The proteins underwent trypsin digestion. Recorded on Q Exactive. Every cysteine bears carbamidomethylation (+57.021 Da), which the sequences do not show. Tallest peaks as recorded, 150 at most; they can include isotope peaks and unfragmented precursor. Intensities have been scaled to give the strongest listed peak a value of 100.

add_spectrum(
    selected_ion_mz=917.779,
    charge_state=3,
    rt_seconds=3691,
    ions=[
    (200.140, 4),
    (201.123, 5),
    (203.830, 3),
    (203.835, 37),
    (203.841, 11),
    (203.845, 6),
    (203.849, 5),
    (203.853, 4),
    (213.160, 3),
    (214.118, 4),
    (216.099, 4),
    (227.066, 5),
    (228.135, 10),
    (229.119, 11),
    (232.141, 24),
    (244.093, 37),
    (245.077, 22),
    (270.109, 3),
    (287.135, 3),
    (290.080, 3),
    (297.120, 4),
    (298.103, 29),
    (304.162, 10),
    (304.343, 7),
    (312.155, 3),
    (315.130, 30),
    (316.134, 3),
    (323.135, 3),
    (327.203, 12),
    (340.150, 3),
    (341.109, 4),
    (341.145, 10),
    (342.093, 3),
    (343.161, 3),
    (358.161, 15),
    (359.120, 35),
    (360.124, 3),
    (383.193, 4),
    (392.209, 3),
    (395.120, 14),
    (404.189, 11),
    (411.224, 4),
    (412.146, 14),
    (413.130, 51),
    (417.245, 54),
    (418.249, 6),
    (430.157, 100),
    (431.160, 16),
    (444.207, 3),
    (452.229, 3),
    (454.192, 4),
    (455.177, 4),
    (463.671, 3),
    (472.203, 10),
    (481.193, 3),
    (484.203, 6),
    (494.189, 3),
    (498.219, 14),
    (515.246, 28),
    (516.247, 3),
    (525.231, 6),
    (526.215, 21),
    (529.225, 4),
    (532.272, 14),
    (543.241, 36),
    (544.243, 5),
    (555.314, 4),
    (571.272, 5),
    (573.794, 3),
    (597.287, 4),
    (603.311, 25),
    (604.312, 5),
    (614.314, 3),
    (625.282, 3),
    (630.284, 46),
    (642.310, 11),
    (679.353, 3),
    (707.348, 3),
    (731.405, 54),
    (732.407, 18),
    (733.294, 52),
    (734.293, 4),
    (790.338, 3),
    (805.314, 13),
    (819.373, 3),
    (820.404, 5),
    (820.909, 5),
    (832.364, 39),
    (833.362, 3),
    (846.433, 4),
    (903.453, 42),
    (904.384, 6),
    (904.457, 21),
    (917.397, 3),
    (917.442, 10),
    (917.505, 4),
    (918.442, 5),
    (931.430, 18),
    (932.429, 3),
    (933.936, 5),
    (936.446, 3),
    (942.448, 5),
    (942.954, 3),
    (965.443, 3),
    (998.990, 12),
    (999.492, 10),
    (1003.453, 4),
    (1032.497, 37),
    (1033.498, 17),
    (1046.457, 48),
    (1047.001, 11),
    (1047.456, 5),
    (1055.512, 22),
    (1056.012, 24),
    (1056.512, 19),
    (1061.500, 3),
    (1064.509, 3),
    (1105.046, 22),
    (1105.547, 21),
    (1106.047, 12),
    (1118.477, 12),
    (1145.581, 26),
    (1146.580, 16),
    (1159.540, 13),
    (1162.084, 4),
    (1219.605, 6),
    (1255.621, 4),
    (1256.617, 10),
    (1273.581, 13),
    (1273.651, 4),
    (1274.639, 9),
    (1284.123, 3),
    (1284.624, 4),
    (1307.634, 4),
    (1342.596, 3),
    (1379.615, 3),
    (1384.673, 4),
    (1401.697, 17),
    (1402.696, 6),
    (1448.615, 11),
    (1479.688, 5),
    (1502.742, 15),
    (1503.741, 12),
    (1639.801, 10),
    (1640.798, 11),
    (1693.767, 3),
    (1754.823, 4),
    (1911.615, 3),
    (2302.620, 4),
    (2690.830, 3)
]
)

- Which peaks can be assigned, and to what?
  304.162 [y2], 417.245 [y3], 532.272 [y4], 603.311 [y5], 731.405 [y6], 846.433 [y7], 903.453 [y8], 452.229 [y8++], 1032.497 [y9], 1145.581 [y10], 1401.697 [y12], 1502.742 [y13], 1639.801 [y14], 820.404 [y14++], 1754.823 [y15], 1055.512 [y18++], 1105.046 [y19++], 315.130 [b3], 430.157 [b4], 543.241 [b5], 642.310 [b6], 515.246 [y4-NH3], 1255.621 [y11-H2O], 1256.617 [y11-NH3], 1384.673 [y12-NH3], 1047.001 [y18-NH3++], 297.120 [b3-H2O], 298.103 [b3-NH3], 412.146 [b4-H2O], 413.130 [b4-NH3], 525.231 [b5-H2O], 526.215 [b5-NH3], 1159.540 [b21-NH3++], 287.135 [a3], 614.314 [a6], 200.140 [internal KA], 201.123 [internal DI-CO], 213.160 [internal IV], 214.118 [internal VN], 216.099 [internal NE-CO], 227.066 [internal ED-H2O], 228.135 [internal NL], 229.119 [internal DI], 244.093 [internal NE], 245.077 [internal ED], 327.203 [internal IVN], 340.150 [internal EDI-H2O], 341.109 [internal NED-H2O], 358.161 [internal EDI], 359.120 [internal NED], 472.203 [internal NEDI], 316.134 [b3 isotope], 360.124 [internal NED isotope], 418.249 [y3 isotope], 431.160 [b4 isotope], 516.247 [y4-NH3 isotope], 544.243 [b5 isotope], 604.312 [y5 isotope], 732.407 [y6 isotope], 820.909 [y14++ isotope], 904.457 [y8 isotope], 1033.498 [y9 isotope], 1056.012 [y18++ isotope], 1056.512 [y18++ 2nd isotope], 1105.547 [y19++ isotope], 1106.047 [y19++ 2nd isotope], 1146.580 [y10 isotope], 1402.696 [y12 isotope], 1503.741 [y13 isotope], 1640.798 [y14 isotope]

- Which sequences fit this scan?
  ANEDIVNLQDHTQQLEGDKADLER
Confidence: near certain
Other candidates: nothing close